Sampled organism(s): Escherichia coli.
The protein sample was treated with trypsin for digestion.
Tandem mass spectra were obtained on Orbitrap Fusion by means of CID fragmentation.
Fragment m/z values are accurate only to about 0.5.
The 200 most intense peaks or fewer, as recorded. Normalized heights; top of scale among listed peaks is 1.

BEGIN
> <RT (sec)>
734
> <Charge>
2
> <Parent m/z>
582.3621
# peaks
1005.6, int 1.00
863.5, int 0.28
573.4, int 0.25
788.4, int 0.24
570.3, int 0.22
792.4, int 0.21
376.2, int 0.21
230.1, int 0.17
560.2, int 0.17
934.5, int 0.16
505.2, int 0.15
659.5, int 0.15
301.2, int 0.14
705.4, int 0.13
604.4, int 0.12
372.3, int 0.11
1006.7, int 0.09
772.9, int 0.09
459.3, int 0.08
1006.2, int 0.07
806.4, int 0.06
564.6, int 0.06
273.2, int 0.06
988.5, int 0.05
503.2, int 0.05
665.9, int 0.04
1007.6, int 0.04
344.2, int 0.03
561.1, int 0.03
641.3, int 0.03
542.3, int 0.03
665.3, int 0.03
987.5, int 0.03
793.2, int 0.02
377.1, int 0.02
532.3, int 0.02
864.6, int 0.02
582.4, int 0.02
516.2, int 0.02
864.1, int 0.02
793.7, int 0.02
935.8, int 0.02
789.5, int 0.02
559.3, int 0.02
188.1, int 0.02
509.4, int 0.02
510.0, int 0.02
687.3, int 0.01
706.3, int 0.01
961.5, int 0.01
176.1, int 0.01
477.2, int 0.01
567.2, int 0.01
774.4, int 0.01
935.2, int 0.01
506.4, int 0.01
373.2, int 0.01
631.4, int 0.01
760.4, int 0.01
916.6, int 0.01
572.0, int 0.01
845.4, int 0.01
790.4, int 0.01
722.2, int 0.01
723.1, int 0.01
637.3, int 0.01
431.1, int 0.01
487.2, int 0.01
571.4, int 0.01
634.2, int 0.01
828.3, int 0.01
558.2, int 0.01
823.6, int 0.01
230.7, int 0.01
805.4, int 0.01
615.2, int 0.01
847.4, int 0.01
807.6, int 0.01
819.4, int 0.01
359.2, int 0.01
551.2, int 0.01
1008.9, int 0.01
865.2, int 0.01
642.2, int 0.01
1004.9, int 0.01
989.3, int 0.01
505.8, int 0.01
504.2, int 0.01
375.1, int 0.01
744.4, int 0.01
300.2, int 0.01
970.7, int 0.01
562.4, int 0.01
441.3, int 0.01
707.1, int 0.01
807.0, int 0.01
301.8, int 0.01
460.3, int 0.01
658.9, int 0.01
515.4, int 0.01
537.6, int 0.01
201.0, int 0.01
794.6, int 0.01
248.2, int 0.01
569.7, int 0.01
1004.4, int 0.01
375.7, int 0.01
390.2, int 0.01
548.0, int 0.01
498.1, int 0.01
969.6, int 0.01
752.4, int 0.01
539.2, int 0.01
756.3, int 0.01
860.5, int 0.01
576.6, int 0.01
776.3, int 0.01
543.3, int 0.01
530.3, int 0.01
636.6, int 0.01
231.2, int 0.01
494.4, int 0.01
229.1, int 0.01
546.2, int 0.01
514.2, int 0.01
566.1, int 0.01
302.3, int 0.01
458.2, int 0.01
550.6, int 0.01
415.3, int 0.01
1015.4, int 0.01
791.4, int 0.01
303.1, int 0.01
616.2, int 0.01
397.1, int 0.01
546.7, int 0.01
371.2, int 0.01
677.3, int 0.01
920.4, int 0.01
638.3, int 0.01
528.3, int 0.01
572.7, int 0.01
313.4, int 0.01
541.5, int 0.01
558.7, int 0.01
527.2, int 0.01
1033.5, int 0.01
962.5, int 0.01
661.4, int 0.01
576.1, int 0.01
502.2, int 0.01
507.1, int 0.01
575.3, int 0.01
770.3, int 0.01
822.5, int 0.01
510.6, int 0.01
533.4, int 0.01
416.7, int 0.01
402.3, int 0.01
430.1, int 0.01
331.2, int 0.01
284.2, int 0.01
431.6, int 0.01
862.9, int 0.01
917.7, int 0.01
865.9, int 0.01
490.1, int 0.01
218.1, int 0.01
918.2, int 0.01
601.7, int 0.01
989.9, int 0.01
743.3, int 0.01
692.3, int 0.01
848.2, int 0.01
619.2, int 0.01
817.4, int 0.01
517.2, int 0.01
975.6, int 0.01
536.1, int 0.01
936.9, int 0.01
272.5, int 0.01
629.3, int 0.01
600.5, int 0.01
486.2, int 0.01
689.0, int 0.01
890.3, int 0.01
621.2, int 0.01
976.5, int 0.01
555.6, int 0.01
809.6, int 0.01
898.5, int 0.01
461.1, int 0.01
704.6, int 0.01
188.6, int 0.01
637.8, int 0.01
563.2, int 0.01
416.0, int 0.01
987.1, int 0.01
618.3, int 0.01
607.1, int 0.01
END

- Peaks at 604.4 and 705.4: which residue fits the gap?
  The two peaks differ by 101.0; this matches threonine (T), residue mass 101.0.

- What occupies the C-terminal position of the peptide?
  K (lysine).

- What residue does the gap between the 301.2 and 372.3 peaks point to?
  The gap amounts to 71.1; the matching residue is alanine (A) at residue mass 71.0.

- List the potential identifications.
  [TMT6plex]-AASTVEK[TMT6plex] [0.99]

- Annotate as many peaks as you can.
  273.2 (a(1)), 301.2 (b(1)), 344.2 (a(2)), 372.3 (b(2)), 373.2 (b(2)+i), 376.2 (y(1)), 377.1 (y(1)+i), 459.3 (b(3)), 460.3 (b(3)+i), 505.2 (y(2)), 532.3 (a(4)), 542.3 (b(4)-18), 543.3 (b(4)-18+i), 560.2 (b(4)), 561.1 (b(4)+i), 573.4 (prec-18^2), 604.4 (y(3)), 641.3 (b(5)-18), 642.2 (b(5)-18+i), 705.4 (y(4)), 706.3 (y(4)+i), 788.4 (b(6)), 789.5 (b(6)+i), 792.4 (y(5)), 863.5 (y(6))